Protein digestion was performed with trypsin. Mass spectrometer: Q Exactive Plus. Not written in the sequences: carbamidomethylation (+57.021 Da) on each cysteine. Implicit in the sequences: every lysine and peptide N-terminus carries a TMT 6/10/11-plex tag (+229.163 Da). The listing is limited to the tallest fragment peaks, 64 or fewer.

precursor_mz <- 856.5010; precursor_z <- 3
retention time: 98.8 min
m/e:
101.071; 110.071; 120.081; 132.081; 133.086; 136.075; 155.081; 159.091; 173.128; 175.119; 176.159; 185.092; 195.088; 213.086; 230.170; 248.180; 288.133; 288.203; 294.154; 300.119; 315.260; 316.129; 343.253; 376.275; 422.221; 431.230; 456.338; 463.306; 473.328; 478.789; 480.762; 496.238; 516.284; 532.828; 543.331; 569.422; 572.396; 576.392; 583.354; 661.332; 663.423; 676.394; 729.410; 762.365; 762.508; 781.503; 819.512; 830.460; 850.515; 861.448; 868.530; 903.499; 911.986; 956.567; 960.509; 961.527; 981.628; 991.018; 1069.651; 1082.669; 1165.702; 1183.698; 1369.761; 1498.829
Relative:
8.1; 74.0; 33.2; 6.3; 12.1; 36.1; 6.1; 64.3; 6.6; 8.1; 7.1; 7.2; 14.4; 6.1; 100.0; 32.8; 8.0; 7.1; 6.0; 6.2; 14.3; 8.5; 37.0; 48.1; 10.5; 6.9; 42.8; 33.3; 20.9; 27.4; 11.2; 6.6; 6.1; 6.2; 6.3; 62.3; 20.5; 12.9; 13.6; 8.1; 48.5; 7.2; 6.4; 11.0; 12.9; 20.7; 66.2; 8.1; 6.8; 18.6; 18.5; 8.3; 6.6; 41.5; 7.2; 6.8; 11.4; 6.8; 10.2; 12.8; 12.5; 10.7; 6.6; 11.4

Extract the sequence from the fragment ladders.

The neutral mass of the precursor (m/z 856.5010, 3+) is 2566.481 Da.

In the y series, reading runs from the C-terminus and begins at water plus a proton (19.018):
y1 376.275: +357.257 = K(+229.16)
y2 463.306: +87.031 = S
y3 576.392: +113.086 = L/I
y4 663.423: +87.031 = S
y 819.512: +156.089 = possibly R, or G + V (order not shown)
y 956.567: +137.055 = H
y 1069.651: +113.084 = L/I
Difference between MH+ and the last y ion: 1497.84 = residues not identified by this step

b ladder (N-terminus first), start = proton (1.007):
b1 343.253: +342.246 = L/I with the terminal +229.16
b2 456.338: +113.085 = L/I
b3 569.422: +113.084 = L/I
b5 781.503: +212.081 = possibly D + P (order not shown)
b6 868.530: +87.027 = S
b7 981.628: +113.098 = L/I
b8 1082.669: +101.041 = T
b9 1183.698: +101.029 = T
b11 1498.829: +315.131 = possibly E + W (order not shown)

So far the sequence reads LLL[212.081 Da]SLTT[315.131 Da]LH[156.089 Da]SLSK, with masses in place of the unread parts. Leu and Ile weigh the same, so both are written L.

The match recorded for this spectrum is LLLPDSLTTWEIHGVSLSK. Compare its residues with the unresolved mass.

Gap 212.081 -> PD (212.080)
Gap 315.131 -> WE (315.122)
Gap 156.089 -> GV (156.090)
Whole peptide: calculated 2566.478 Da, measured 2566.481.

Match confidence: firm
Fragment ions: imm H 110.071; imm W 159.091; internal PD-CO 185.092; internal HG 195.088; internal PD 213.086; intact tag 230.170; internal TW 288.133; internal HGV 294.154; internal PDS 300.119; a1 315.260; internal WE 316.129; b1 343.253; y1 376.275; b2 456.338; y2 463.306; y7++ 478.789; b3 569.422; y3 576.392; y4 663.423; b5 781.503; y6 819.512; b6-H2O 850.515; b6 868.530; b14++ 903.499; y7 956.567; b7 981.628; y16-H2O++ 991.018; y8 1069.651; b8 1082.669; b9-H2O 1165.702; b9 1183.698; b11 1498.829